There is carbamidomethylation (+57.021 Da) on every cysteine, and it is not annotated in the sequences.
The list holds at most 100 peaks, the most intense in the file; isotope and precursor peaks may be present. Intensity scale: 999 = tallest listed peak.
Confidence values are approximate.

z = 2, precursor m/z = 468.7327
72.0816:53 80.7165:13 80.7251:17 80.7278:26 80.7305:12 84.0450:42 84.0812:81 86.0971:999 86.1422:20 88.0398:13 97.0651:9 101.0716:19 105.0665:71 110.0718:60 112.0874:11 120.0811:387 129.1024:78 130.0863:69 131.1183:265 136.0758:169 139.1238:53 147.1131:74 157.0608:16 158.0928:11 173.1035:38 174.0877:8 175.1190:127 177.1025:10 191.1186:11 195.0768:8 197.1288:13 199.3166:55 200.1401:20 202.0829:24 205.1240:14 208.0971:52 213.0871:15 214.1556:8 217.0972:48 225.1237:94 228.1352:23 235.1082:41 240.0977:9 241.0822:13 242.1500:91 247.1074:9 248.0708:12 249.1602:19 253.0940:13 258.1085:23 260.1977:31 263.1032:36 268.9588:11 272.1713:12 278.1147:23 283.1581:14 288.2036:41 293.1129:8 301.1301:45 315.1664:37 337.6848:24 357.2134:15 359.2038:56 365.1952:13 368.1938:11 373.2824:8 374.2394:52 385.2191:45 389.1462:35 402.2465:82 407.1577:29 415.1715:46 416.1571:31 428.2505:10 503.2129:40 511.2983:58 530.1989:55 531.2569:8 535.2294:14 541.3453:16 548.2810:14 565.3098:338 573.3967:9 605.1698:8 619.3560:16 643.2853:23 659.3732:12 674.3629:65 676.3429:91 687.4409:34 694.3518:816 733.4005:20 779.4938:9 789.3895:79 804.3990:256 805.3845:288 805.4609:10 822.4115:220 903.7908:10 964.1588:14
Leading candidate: FDYHNLK
Confidence: near certain, 99%
Precursor error: +0.8 ppm
Intensity explained: 37%
Cleavages seen: 6 of 6
Measured neutral mass: 935.451 Da
Order not shown by the fragments: none
Fragment assignments:
* 84.0812 = K-NH3 immonium
* 86.0971 = L/I immonium
* 88.0398 = D immonium
* 110.0718 = H immonium
* 120.0811 = F immonium
* 129.1024 = y1-H2O
* 130.0863 = y1-NH3
* 136.0758 = Y immonium
* 147.1131 = y1
* 235.1082 = a2
* 260.1977 = y2
* 263.1032 = b2
* 337.6848 = y5++
* 357.2134 = y3-NH3
* 365.1952 = HNL internal
* 374.2394 = y3
* 415.1715 = YHN internal
* 416.1571 = DYH internal
* 511.2983 = y4
* 530.1989 = DYHN internal
* 674.3629 = y5
* 789.3895 = y6
Looks chimeric with: LQEYNLR, 2+, precursor 468.25. Ions: y1 175.1190, b2 242.1500, y2 288.2036, y3 402.2465, y4 565.3098, y5 694.3518, y6 822.4115

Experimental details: Conditions of this sample: organism: Treponema phagedenis; material: cell pellet. Proteins were digested with trypsin. Spectra were acquired on Q Exactive.